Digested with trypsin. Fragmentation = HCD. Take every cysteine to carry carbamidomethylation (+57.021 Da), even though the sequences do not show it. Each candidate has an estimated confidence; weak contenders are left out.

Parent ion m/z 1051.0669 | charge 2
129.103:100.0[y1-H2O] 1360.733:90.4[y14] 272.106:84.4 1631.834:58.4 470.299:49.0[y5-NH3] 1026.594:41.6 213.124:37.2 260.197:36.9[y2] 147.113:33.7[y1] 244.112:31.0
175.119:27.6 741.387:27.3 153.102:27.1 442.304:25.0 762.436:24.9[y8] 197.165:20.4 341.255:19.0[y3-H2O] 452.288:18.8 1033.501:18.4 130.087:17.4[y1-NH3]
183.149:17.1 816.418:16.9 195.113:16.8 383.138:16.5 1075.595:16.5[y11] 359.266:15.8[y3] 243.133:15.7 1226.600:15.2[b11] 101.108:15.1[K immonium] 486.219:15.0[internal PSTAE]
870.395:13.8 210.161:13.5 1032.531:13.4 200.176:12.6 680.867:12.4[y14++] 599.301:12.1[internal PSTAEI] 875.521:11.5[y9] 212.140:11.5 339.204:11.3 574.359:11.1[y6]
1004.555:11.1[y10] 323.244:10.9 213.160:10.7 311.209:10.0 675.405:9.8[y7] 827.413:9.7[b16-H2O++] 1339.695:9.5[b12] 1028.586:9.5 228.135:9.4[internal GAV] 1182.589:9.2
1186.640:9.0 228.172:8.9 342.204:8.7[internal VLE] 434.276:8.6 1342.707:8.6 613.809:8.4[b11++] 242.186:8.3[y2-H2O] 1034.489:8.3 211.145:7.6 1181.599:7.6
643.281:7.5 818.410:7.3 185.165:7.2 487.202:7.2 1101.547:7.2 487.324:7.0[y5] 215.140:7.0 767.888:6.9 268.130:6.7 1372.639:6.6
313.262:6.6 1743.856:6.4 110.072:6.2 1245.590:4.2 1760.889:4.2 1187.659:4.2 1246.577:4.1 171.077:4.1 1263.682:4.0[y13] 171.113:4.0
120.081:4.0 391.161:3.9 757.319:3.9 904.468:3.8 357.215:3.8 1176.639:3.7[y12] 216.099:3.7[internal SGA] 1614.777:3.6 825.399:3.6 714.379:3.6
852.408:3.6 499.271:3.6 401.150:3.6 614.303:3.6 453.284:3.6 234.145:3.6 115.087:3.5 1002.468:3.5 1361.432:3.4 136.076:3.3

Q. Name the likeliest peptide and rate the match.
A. [+43.0058]-KVLEPMPSTAEISTSGAVLK (98%)

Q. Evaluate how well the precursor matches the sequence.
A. The computed m/z is 1051.0641; the error is therefore +2.7 ppm.

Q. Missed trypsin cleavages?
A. 1 missed: after K1.